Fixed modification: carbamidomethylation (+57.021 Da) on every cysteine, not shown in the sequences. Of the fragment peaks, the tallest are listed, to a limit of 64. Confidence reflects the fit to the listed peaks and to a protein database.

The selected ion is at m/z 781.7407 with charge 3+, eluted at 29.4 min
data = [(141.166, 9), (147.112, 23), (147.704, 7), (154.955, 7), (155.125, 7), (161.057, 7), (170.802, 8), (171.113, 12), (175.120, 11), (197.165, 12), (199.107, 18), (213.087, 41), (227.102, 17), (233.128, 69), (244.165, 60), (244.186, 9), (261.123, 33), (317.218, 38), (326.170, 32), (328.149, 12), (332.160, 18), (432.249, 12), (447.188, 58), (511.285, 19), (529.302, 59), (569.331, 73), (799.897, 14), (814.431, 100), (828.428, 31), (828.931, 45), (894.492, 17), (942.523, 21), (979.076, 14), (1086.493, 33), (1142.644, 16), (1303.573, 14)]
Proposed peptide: KIPYADPETGETVKPTSPN[Deamidated]GIK
Match probability: 90%
Mods: deamidation on N19 | Calculated monoisotopic mass: 2342.2006 Da | Precursor mass error: -0.1 ppm | Backbone bonds with an ion: 8 of 21 | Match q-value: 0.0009 | Protein's organism: Madurella mycetomatis
Matched peaks:
147.112	y1
317.218	y3
328.149	int(PET)
332.160	int(PYA)
432.249	y4
447.188	int(PYAD)
529.302	y5
814.431	y8
828.428	y16++
828.931	y16++ isotope
942.523	y9
1142.644	y11

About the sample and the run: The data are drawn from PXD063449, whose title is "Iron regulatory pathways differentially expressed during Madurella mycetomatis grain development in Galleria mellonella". Species of origin: Madurella mycetomatis. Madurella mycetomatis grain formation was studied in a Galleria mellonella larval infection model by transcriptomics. The sample: strain: MM55; material: mycelia; treatment: iron limitation; time: 7 days; medium: iron-deplete yeast nitrogen base with glucose and glutamine, pH 6.5; extract: SDS lysate, FASP tryptic digest. Enzyme: trypsin. Instrument: Q Exactive (fragmentation by HCD).